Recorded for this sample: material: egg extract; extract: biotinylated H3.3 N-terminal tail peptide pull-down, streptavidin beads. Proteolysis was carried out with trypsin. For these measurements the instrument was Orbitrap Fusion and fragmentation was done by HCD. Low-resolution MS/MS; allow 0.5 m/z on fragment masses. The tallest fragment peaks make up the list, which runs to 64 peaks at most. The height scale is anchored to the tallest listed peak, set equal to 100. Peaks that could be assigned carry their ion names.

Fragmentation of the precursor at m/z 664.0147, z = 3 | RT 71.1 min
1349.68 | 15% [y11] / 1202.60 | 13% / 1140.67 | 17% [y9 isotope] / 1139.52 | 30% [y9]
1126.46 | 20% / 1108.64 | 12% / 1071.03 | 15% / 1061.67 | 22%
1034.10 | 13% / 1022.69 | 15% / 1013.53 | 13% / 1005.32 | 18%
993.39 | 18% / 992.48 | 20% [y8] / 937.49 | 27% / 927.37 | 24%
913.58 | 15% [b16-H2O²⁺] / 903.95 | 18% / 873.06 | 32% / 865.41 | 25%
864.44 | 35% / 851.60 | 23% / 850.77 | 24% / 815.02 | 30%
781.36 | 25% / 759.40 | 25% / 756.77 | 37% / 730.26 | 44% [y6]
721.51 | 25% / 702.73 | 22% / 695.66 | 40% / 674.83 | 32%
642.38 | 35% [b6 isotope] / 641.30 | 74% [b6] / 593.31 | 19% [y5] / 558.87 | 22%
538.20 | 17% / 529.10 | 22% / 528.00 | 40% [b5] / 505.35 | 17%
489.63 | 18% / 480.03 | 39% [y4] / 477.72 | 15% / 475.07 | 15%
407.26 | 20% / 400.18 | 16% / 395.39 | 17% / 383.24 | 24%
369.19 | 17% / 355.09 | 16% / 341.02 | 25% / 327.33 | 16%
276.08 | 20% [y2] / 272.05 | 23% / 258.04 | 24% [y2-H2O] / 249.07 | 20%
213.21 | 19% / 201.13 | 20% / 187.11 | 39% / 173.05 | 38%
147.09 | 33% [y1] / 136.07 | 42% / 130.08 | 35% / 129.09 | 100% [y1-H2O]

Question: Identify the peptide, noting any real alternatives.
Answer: KAQEALPIFMMHIGFEK [high]

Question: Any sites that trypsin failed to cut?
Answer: The sequence shows 1: after K1.

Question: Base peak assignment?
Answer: Identity of m/z 129.09: y1-H2O - the last residue (K), charge 1+ after loss of water.

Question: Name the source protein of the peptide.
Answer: Cytoskeleton-associated protein 5-A (ckap5-a, Q9PT63), residues 1033 to 1049; the same sequence is also encoded elsewhere (other genes: 2).